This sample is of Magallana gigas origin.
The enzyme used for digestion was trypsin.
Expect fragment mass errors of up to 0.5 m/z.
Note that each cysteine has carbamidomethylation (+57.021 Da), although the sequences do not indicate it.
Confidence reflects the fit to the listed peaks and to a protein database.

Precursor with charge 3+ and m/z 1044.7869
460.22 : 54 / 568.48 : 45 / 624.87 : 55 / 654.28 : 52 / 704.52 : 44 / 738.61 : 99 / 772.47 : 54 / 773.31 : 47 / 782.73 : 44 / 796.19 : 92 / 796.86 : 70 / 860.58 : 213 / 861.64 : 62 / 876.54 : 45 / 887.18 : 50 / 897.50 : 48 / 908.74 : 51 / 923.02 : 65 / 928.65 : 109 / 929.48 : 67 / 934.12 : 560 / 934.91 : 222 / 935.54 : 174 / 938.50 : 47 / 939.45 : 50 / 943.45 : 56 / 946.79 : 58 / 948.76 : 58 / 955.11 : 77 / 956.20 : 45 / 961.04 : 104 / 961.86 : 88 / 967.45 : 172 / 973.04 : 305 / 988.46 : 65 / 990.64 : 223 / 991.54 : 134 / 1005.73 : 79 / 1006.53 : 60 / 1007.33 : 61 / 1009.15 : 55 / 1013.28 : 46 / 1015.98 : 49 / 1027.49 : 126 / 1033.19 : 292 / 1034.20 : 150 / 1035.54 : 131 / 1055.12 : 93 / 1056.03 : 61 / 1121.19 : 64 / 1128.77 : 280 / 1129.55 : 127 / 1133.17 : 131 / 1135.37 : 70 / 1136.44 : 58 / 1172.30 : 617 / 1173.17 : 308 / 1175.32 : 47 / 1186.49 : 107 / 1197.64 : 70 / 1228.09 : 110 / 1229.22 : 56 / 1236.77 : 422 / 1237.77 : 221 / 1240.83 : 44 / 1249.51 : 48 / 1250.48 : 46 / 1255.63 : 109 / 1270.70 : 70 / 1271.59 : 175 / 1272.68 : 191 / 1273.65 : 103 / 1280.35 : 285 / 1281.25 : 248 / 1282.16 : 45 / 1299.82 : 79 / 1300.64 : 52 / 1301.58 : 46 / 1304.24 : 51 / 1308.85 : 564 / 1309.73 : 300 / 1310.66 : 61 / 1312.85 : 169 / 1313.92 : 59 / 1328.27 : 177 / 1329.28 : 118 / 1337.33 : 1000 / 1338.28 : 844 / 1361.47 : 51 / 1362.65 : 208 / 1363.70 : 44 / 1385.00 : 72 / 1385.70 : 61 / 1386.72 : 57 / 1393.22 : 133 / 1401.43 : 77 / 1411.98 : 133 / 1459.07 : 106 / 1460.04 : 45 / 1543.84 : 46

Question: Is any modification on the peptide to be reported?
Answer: No, nothing to report.

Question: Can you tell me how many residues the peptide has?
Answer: It has 28 residues.

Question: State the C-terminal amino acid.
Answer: Arginine (R)

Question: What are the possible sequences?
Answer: TDDQGGSESFEIFEDNILTHQDSSAFSR
Certainty: 90%

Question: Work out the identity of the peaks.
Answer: y24 2+ 1337.33, y20 2+ 1172.30, y23 2+ 1308.85, y16 2+ 934.12, y21 2+ 1236.77, y26 3+ 973.04, y22 2+ 1280.35, y19 2+ 1128.77, y17 2+ or b18-H2O 2+ 990.64, y15 2+ 860.58, b25 2+ 1362.65, y24-H2O 2+ 1328.27, y26 2+ 1459.07, y13 2+ 738.61, y18 2+ 1055.12, y14 2+ 796.19, b10-NH3 1007.33, b4 460.22, y6 654.28, y8 897.50, b12-NH3 1249.51, b12-NH3 iso1 1250.48